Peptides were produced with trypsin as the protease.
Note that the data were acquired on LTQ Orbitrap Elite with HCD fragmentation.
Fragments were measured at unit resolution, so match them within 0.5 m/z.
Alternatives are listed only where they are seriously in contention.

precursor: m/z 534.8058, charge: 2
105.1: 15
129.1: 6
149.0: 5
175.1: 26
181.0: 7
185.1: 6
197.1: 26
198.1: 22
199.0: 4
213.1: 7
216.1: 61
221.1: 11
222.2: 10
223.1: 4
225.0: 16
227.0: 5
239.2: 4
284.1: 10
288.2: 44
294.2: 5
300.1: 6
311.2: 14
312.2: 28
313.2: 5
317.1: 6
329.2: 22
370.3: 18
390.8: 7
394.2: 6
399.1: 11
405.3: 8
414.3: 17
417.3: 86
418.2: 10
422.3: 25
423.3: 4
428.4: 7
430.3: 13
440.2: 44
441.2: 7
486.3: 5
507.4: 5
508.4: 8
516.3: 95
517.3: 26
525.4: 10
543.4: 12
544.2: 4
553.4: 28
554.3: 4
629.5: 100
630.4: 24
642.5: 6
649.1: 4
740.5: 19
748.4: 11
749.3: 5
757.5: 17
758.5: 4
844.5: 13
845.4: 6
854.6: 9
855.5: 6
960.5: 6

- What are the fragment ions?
  175.1 y1 | 288.2 y2 | 417.3 y3 | 516.3 y4 | 629.5 y5 | 757.5 y6 | 844.5 y7 | 225.0 b2 | 312.2 b3 | 440.2 b4 | 553.4 b5 | 740.5 y6-NH3 | 370.3 y6-H2O^2+ | 294.2 b3-H2O | 422.3 b4-H2O | 197.1 a2 | 284.1 a3 | 418.2 y3 M+1 | 423.3 b4-H2O M+1 | 441.2 b4 M+1 | 517.3 y4 M+1 | 554.3 b5 M+1 | 630.4 y5 M+1 | 758.5 y6 M+1 | 845.4 y7 M+1

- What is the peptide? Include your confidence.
  (-17.03)-QISQLVEIR
How sure: very high, 99%

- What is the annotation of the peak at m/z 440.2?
  The ion at m/z 440.2 is b4, corresponding to the first 4 residues (QISQ), charge 1+.

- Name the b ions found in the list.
  b2, b3, b4 and b5.

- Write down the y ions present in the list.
  y1, y2, y3, y4, y5, y6 and y7.

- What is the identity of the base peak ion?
  At m/z 629.5: y5, corresponding to the last 5 residues (LVEIR), charge 1+.